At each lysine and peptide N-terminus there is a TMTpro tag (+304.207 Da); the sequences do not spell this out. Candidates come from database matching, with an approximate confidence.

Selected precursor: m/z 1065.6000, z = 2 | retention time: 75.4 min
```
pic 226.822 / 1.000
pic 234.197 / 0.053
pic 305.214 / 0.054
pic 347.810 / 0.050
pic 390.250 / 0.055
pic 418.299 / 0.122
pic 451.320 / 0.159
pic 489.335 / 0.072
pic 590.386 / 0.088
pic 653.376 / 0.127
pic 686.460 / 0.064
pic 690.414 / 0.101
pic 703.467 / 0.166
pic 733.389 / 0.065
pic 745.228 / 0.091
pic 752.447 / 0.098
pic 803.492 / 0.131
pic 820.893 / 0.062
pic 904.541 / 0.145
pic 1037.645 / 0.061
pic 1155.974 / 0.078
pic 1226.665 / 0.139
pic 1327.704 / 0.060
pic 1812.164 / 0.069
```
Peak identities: 305.21 cleaved tag, 451.32 y(1), 653.38 y(3), 690.41 b(4), 752.45 y(4), 803.49 b(5), 904.54 b(6), 1226.67 y(8), 1327.70 y(9)
Candidate peptides:
- QSGLLTPTFEVSDK: 90%
Modifications: only the fixed ones
Precursor error: -0.5 ppm
Intensity explained: 33%
Bond coverage: 6 of 13
Species: Bdellovibrio bacteriovorus
Precursor neutral mass: 2129.185 Da

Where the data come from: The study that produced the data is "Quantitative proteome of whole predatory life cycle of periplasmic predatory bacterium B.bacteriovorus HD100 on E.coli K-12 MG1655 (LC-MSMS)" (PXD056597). The analysed material came from Bdellovibrio bacteriovorus HD100. Sample details: strain: HD100 and K-12 MG1655; material: cell pellet; genotype: wild type; medium: Ca/HEPES buffer. Digestion enzyme: trypsin. Mass spectrometer used: Orbitrap Fusion Lumos.